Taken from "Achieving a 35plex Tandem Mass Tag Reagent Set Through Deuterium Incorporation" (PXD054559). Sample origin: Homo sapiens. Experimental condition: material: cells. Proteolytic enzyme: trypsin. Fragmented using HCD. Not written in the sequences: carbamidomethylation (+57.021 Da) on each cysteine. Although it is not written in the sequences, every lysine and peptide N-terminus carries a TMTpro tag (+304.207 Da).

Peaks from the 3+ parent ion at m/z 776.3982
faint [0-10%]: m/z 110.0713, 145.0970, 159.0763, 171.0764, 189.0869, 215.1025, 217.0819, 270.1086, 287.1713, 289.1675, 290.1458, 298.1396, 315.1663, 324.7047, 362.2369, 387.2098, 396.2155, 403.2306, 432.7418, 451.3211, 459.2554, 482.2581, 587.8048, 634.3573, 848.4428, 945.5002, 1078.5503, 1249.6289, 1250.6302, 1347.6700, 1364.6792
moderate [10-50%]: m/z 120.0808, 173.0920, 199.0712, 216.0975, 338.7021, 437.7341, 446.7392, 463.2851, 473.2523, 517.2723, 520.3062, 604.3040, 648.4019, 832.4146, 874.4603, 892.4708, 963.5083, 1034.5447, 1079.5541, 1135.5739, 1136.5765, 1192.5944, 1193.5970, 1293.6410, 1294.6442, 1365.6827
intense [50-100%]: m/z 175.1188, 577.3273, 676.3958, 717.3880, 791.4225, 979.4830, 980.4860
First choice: GTGGVDTAATGGVFDISNLDR
Posterior probability: 99%
PTMs: only the fixed ones
Chemical formula: C92[13C]7H160N26[15N]2O36
Calculated mass: 2326.1726 Da
Mass error: +0.1 ppm
Matched intensity: 67%
Backbone bonds with an ion: 18 of 20
From protein: Creatine kinase U-type, mitochondrial (CKMT1A, P12532)
Location: 354-374
Residues whose order the peaks leave open: T10-G12
Peaks accounted for:
120.0808 immonium F
145.0970 internal TA-CO
159.0763 internal TG
173.0920 internal TA
175.1188 y1
189.0869 internal DT-CO
199.0712 internal DT-H2O
215.1025 internal VD
216.0975 internal TGG
217.0819 internal DT
290.1458 y2
315.1663 internal ISN
362.2369 b1
403.2306 y3
463.2851 b2
517.2723 y4
520.3062 b3
577.3273 b4
604.3040 y5
648.4019 a5
676.3958 b5
717.3880 y6
791.4225 b6
832.4146 y7
874.4603 b7-H2O
892.4708 b7
945.5002 b8-H2O
963.5083 b8
979.4830 y8
980.4860 y8 13C
1034.5447 b9
1078.5503 y9
1079.5541 y9 13C
1249.6289 b12
1250.6302 b12 13C
1293.6410 y12
1364.6792 y13